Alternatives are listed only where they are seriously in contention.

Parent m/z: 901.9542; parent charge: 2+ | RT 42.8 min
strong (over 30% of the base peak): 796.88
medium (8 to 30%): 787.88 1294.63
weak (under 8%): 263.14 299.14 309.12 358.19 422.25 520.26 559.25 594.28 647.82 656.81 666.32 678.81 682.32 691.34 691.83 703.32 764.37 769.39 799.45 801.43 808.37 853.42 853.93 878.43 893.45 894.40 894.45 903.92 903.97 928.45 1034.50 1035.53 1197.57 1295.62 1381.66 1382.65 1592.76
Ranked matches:
  PIPNSPYGVNVASSSDAK: high
PTMs: none
Molecular formula: C78H123N21O28
Calculated mass: 1801.8846 Da
Mass error: +5.1 ppm
Matched intensity: 81%
Bonds covered: 9 of 17
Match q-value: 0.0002
What each peak is: 299.14 internal-PNS | 422.25 b4+ | 559.25 internal-PNSPY | 594.28 y6+ | 647.82 y13++ | 682.32 y14-H2O++ | 691.34 y14++ | 764.37 y8+ | 769.39 b7+ | 787.88 y16-H2O++ | 796.88 y16++ | 853.42 y17++ | 853.93 y17++ iso1 | 878.43 y9+ | 893.45 parent-NH3++ | 1034.50 y11+ | 1197.57 y12+ | 1294.63 y13+ | 1381.66 y14+ | 1382.65 y14+ iso1 | 1592.76 y16+

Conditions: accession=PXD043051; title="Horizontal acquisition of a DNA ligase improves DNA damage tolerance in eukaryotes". Sample source (organism): Adineta vaga. Recorded for this sample: material: whole animal soluble protein extract. The proteins had been digested by trypsin. Mass spectrometer used: timsTOF Pro.